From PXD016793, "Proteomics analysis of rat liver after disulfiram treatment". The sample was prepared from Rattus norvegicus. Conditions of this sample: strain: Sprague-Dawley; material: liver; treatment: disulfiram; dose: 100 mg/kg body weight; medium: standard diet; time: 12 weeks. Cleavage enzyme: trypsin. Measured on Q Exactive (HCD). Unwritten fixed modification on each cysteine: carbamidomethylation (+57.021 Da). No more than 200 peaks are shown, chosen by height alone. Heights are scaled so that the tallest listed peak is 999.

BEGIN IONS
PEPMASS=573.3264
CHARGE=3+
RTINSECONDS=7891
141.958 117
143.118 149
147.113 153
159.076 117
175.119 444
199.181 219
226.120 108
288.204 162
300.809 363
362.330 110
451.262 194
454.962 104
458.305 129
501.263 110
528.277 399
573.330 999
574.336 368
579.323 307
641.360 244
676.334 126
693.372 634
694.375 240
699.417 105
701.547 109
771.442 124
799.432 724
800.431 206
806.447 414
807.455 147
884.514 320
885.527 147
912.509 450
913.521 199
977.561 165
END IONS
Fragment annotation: 175.119 [y_1 +R], 288.204 [y_2 +L], 451.262 [y_3 +Y], 579.323 [y_4 +Q], 693.372 [y_5 +N], 806.447 [y_6 +L], 528.277 [b_4], 641.360 [b_5 +L], 799.432 [b_7 +TG], 912.509 [b_8 +L], 676.334 [y_5-NH3], 884.514 [a_8], 159.076 [TG internal], 694.375 [y_5 isotope], 800.431 [b_7 isotope], 807.455 [y_6 isotope]
Proposed peptide: RIEELTGLLNQYLR
Estimated confidence: 0.99
Modifications: none
Backbone bonds with an ion: 9 of 13
Neutral mass: 1716.957 Da